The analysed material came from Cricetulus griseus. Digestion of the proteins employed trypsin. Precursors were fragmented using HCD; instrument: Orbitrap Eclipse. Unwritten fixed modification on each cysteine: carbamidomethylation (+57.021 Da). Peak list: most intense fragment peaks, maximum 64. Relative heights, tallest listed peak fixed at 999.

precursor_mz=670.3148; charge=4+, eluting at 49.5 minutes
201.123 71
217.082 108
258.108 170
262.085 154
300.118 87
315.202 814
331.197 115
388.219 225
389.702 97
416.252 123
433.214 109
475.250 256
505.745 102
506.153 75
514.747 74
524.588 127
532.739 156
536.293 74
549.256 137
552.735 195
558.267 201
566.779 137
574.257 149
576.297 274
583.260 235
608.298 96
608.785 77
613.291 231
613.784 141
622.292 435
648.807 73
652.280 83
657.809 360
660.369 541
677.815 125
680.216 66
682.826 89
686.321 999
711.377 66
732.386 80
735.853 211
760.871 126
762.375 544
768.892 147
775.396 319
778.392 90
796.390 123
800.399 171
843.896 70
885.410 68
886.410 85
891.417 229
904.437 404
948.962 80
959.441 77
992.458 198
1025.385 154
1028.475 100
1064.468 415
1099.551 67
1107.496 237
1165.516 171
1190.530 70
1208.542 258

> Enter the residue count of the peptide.
The peptide has 24 residues.

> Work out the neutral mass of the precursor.
2677.230 Da, found by subtracting 1.00728 from the m/z and multiplying the difference by 4.

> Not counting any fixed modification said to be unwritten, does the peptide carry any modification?
No, nothing to report.

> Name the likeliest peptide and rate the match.
RIEHNQSYSQAGVTDTEWTSGPSK (0.99)

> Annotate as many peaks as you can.
686.321 -> b12++, 762.375 -> y7, 622.292 -> b10++, 657.809 -> b11++, 576.297 -> y6, 1208.542 -> y11, 475.250 -> y5, 1107.496 -> y10, 613.291 -> b10-H2O++, 891.417 -> y8, 388.219 -> y4, 735.853 -> b13++, 558.267 -> b9++, 992.458 -> y9, 1165.516 -> b21-H2O++, 613.784 -> b10-NH3++, 549.256 -> b9-H2O++, 524.588 -> b14+++, 677.815 -> b12-NH3++, 331.197 -> y3, 433.214 -> b7++, 217.082 -> int TD, 505.745 -> b8-H2O++, 1028.475 -> b8, 389.702 -> b6++, 778.392 -> b6, 682.826 -> y13++, 514.747 -> b8++, 536.293 -> b4, 648.807 -> b11-H2O++, 201.123 -> int VT, 843.896 -> b15++, 1190.530 -> y11-H2O, 885.410 -> b16-H2O++

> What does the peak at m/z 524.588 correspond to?
The identity of the m/z 524.588 peak is b14+++: the first 14 residues (RIEHNQSYSQAGVT), charge 3+.

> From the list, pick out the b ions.
b4, b6, b7, b8, b9, b10, b11, b12, b13, b14 and b15.

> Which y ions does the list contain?
y3, y4, y5, y6, y7, y8, y9, y10, y11 and y13.